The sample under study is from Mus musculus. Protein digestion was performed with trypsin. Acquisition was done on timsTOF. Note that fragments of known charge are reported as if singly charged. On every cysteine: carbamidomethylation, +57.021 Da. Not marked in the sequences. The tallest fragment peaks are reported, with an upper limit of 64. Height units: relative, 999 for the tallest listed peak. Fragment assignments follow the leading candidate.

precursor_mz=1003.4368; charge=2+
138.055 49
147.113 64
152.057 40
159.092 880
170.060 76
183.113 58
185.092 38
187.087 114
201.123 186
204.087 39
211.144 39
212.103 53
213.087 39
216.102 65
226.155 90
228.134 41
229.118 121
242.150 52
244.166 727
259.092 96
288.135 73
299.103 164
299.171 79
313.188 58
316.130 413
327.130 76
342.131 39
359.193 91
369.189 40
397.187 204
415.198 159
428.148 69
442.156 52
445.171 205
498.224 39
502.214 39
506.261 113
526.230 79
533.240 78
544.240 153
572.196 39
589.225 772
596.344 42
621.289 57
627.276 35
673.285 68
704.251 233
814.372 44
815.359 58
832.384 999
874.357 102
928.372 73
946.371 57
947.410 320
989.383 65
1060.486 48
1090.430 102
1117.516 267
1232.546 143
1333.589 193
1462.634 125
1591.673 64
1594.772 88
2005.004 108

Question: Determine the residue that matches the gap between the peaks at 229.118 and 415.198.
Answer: It works out to 186.080, which fits tryptophan (W) (residue mass 186.079).

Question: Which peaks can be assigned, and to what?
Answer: 147.113 y_1 | 159.092 immonium W | 185.092 internal-DP-CO | 201.123 a_2 | 212.103 internal-PN | 213.087 internal-DP | 226.155 y_2-H2O | 229.118 b_2 | 244.166 y_2 | 259.092 internal-EE | 288.135 internal-WE-CO | 316.130 internal-WE | 327.130 internal-DPN | 359.193 y_3 | 397.187 b_3-H2O | 415.198 b_3 | 442.156 internal-DPND | 445.171 internal-WEE | 506.261 y_4 | 526.230 b_4-H2O | 544.240 b_4 | 589.225 internal-PNDFD | 621.289 y_5 | 673.285 b_5 | 814.372 y_7-H2O | 815.359 y_7-NH3 | 832.384 y_7 | 928.372 b_8-H2O | 946.371 b_8 | 947.410 y_8 | 1060.486 y_9 | 1117.516 y_10 | 1232.546 y_11 | 1333.589 y_12 | 1462.634 y_13 | 1591.673 y_14

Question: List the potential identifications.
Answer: EVWEETDGLDPNDFDPK
Est. probability: 99%
Also possible: none

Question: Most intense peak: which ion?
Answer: That peak, m/z 832.384, is y_7: the last 7 residues (PNDFDPK), charge 1+.

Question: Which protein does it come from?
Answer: Nucleobindin-2 (Nucb2, P81117), residues 231 to 247.

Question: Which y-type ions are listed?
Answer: y1, y2, y3, y4, y5, y7, y8, y9, y10, y11, y12, y13 and y14.